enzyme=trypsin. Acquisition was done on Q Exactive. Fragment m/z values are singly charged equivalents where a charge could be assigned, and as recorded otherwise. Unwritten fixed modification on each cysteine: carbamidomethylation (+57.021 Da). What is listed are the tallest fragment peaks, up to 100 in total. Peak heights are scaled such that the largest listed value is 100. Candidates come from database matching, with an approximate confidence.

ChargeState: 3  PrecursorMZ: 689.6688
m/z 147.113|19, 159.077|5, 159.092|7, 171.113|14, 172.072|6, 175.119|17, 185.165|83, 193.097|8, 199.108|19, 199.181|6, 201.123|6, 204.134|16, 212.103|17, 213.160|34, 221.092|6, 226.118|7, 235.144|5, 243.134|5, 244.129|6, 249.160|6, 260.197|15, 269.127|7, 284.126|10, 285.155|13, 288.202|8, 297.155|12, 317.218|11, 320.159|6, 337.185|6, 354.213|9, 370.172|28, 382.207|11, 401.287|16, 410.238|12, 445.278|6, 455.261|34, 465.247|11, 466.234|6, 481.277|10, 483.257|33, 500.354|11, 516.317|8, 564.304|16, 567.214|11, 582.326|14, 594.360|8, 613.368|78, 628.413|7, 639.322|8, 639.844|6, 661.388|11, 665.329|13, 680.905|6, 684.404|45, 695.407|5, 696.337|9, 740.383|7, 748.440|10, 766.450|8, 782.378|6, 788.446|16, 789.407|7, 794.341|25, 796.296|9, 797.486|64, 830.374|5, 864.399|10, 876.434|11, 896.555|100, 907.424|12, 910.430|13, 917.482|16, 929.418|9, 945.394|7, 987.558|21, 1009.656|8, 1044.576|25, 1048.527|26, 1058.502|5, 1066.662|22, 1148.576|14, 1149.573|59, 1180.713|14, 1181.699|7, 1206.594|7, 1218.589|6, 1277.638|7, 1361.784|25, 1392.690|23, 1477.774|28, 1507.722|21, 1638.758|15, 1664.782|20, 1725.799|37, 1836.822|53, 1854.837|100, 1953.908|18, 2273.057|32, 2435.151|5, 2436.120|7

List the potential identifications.
LVESMDDKTMECQVLIR 0.99

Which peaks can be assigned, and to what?
175.119 is y1; 185.165 is a2; 213.160 is b2; 288.202 is y2; 401.287 is y3; 500.354 is y4; 628.413 is y5; 788.446 is y6; 917.482 is y7; 1048.527 is y8; 1149.573 is y9; 1392.690 is y11; 1507.722 is y12; 1638.758 is y13; 1725.799 is y14; 1836.822 is y15-18; 1854.837 is y15; 1953.908 is y16

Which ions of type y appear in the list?
y1, y2, y3, y4, y5, y6, y7, y8, y9, y11, y12, y13, y14, y15 and y16.

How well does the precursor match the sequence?
Error 0.0 ppm vs. calculated m/z 689.6688.